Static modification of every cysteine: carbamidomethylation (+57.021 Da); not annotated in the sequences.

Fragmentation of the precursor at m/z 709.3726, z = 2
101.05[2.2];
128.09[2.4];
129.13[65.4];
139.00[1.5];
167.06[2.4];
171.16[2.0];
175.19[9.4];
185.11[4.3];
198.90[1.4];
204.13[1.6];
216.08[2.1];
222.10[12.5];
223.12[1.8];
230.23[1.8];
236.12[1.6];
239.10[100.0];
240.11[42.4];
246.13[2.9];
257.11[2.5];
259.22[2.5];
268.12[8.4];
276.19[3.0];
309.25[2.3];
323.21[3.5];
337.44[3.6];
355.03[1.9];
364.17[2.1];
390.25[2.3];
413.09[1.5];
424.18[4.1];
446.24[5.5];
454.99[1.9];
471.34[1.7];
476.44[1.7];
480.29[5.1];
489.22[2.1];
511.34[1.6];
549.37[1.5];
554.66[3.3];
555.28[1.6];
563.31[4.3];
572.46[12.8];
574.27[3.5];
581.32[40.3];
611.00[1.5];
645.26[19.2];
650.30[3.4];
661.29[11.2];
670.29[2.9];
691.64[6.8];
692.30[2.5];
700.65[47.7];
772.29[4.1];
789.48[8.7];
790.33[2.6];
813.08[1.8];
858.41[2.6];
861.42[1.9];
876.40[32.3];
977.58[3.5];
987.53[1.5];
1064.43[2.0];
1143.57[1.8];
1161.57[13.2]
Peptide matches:
* QKPSTSQSQGLTR, secure
Mods: none
Calculated mass: 1416.7321 Da
Mass error: -1.0 ppm
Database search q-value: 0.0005
Precursor neutral mass: 1416.731 Da
Order not fixed by the main ion series: P3-S4, G10-L11
Identified fragments: 101.05 a1; 175.19 y1; 239.10 b2-18; 257.11 b2; 259.22 y2-17; 276.19 y2; 424.18 b4-17; 446.24 y4; 480.29 y9-18^2+; 489.22 y9^2+; 572.46 y11-18^2+; 574.27 y5; 581.32 y11^2+; 645.26 y12^2+; 661.29 y6; 700.65 p-18^2+; 772.29 y7-17; 789.48 y7; 790.33 y7 isotope; 858.41 y8-18; 876.40 y8; 977.58 y9; 1143.57 y11-18; 1161.57 y11

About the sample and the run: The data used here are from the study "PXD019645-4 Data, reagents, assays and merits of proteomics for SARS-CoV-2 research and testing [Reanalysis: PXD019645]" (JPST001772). Digest: trypsin. The peptides were measured on Orbitrap Fusion Lumos. Fragments were measured at unit resolution, so match them within 0.5 m/z.